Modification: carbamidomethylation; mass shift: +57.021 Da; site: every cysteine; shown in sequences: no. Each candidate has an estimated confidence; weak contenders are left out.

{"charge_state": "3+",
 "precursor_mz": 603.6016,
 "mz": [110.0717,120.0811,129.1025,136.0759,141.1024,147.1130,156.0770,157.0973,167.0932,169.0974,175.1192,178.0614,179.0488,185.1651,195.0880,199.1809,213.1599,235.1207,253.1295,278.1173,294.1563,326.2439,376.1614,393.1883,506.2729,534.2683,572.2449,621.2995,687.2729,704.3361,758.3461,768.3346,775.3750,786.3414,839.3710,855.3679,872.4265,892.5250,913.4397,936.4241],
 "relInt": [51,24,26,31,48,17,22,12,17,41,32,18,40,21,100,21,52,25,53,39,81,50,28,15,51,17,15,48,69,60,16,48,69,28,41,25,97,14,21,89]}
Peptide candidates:
* GHVYDDVSPAM[+15.9949]DLW[+31.9898]R (fairly confident)
Monoisotopic mass: 1807.7835 Da
Precursor mass error: -0.3 ppm
Explained intensity: 70%
Cleavages seen: 12 of 14
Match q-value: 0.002
Fragment annotation: 195.0880 is b2, 872.4265 is y7-CH4SO, 936.4241 is y7, 294.1563 is b3, 687.2729 is b6, 775.3750 is y6-CH4SO, 704.3361 is y5-CH4SO, 506.2729 is y3, 110.0717 is Imm-H, 621.2995 is y4, 141.1024 is internal-PA-CO, 768.3346 is y5, 169.0974 is internal-PA, 839.3710 is y6, 175.1192 is y1, 136.0759 is Imm-Y, 376.1614 is y2-NH3, 786.3414 is b7, 855.3679 is b8-H2O, 167.0932 is a2, 758.3461 is a7, 572.2449 is b5, 393.1883 is y2

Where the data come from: Organisms in this study: Spodoptera frugiperda and Trichoplusia ni. Recorded for this sample: strain: Sf21; material: cells; extract: tryptic peptides, high pH reversed-phase prefractionated; method: MaxQuant Andromeda peak list, HCD FTMS. Peptides were produced with trypsin as the protease. Note that fragments of known charge are reported as if singly charged.